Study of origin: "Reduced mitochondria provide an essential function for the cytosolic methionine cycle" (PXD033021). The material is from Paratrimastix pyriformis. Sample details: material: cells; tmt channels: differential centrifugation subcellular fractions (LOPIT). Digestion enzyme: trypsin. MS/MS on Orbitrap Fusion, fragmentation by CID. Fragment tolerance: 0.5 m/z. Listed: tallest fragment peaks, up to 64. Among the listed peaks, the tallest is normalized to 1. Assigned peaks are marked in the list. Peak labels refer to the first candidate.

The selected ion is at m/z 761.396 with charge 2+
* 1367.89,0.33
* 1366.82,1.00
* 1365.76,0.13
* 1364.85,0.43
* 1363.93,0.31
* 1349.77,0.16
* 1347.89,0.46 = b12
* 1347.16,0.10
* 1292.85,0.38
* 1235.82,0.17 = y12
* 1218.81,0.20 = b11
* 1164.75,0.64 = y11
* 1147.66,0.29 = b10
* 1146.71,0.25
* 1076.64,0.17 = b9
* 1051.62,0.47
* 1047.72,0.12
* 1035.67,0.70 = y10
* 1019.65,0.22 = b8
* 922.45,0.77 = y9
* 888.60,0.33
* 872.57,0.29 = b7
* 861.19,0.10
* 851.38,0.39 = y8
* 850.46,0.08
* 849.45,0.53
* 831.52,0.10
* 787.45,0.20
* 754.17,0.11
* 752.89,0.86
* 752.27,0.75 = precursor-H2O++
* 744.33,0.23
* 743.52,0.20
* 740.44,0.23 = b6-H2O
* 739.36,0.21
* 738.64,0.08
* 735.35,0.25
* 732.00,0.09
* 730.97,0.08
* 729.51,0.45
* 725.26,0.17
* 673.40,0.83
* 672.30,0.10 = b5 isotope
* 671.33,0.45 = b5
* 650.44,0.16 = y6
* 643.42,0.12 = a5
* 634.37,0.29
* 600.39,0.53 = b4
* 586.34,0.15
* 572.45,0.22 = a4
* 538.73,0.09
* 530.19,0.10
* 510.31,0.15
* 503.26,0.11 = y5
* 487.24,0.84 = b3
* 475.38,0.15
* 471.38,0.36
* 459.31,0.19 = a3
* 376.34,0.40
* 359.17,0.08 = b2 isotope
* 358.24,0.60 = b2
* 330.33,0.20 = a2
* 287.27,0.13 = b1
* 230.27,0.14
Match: (tmt)-GAEIASNFGAAER (prob. 0.99)
Modified residues: a TMT 6/10/11-plex tag on the N-terminus; Formula: C62[13C]4H105N18[15N]O22; Calculated mass: 1520.7786 Da; Intensity explained: 46%; Backbone bonds with an ion: 11 of 12; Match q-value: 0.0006; Protein: CCT-beta (PAPYR_4665, A0ABQ8UPV6); Protein positions: 322-334; Species: Paratrimastix pyriformis; Termini: one end was not made by the enzyme